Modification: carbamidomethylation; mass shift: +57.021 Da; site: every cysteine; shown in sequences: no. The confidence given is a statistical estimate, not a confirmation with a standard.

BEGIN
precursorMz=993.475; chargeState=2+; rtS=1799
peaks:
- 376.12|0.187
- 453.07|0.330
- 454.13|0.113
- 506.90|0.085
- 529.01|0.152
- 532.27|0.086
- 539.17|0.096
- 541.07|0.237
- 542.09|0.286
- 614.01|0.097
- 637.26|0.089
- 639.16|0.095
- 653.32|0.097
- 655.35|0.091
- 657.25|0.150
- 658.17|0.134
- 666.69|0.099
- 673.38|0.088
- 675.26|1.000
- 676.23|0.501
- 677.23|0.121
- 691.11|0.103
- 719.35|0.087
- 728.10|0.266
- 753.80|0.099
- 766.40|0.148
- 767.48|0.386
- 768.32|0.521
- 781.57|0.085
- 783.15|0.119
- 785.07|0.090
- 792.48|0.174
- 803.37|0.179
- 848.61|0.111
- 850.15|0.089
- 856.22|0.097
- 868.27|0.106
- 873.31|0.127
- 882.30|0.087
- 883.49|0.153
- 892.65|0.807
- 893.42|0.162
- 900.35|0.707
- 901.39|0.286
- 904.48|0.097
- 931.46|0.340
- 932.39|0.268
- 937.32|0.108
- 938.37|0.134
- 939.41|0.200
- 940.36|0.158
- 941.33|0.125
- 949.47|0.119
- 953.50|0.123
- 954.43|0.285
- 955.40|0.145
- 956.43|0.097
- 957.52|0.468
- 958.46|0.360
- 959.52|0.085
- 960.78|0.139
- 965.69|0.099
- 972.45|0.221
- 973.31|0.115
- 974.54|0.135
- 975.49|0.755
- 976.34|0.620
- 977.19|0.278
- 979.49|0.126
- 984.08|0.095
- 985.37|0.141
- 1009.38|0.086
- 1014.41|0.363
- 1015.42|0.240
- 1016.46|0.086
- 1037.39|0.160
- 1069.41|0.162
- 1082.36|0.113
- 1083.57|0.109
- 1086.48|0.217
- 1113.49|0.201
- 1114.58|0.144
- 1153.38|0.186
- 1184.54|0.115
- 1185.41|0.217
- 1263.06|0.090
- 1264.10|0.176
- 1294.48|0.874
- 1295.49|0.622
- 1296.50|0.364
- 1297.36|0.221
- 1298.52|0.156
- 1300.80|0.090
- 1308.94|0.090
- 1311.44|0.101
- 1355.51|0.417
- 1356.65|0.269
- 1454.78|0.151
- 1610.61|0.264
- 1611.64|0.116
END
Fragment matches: 376.12 (y3 +NDK), 675.26 (y6 +PSD), 803.37 (y7 +K), 900.35 (y8 +P), 1014.41 (y9 +N), 1113.49 (y10 +V), 1184.54 (y11 +A), 1298.52 (y12 +N), 1355.51 (y13 +G), 1454.78 (y14 +V), 792.48 (y15^2 +E), 892.65 (y17^2 +SL), 532.27 (b5), 873.31 (b9), 972.45 (b10 +V), 1086.48 (b11 +N), 1610.61 (b16), 657.25 (y6-H2O), 954.43 (b10-H2O), 1069.41 (b11-NH3), 676.23 (y6 13C), 901.39 (y8 13C), 973.31 (b10 13C), 1015.42 (y9 13C), 1114.58 (y10 13C), 1356.65 (y13 13C), 1611.64 (b16 13C)
Match: SDSLEVGNAVNPKPSDNDK
How sure: almost certain
Lower-ranked matches: -
Theoretical neutral mass: 1984.9338 Da
Explained intensity: 36%
Stretches of unproven order: S1-D2, S3-L4, P14-D16, N17-K19

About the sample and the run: Enzyme used for proteolysis: trypsin. Fragmentation mode: CID. Low-resolution MS/MS; allow 0.5 m/z on fragment masses.